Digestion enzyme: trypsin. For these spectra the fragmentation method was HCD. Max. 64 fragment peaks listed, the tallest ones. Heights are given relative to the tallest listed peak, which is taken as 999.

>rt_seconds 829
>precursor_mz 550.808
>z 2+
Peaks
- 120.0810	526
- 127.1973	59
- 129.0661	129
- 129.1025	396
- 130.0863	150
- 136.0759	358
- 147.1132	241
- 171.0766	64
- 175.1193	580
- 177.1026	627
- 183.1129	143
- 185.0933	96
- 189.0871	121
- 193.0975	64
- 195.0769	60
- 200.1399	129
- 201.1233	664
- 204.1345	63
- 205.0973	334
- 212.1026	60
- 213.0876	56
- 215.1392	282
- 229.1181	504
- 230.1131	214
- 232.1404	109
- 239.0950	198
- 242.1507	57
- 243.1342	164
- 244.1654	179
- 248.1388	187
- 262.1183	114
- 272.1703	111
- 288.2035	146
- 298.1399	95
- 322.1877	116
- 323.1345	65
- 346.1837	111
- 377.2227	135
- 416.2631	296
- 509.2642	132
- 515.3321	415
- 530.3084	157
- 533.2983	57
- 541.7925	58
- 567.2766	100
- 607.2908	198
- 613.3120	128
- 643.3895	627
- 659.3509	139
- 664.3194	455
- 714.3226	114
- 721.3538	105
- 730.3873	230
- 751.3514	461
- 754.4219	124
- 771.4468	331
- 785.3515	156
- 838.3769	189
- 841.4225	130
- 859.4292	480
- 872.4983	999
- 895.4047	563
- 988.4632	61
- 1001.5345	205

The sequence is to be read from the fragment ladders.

The precursor's neutral mass is 1099.601 Da, given m/z 550.808 and charge 2+.

For the y series, read from the C-terminus and start from water plus a proton (19.018):
y1 175.1193: +156.1015 = R
y2 288.2035: +113.0842 = L/I
y3 416.2631: +128.0596 = Q
y4 515.3321: +99.0690 = V
y5 643.3895: +128.0574 = Q
y6 771.4468: +128.0573 = Q
y7 872.4983: +101.0515 = T
y8 1001.5345: +129.0362 = E
MH+ exceeds the last y ion by 99.07, corresponding to V

Peptide match VETQQVQLR; calc. mass 1099.599 Da. The steps do not tell L from I, so the letters chosen there are not shown by the ladders.

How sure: secure
Identified fragments: 175.1193 y1 | 201.1233 a2 | 229.1181 b2 | 288.2035 y2 | 416.2631 y3 | 515.3321 y4 | 643.3895 y5 | 754.4219 y6-NH3 | 771.4468 y6 | 872.4983 y7 | 1001.5345 y8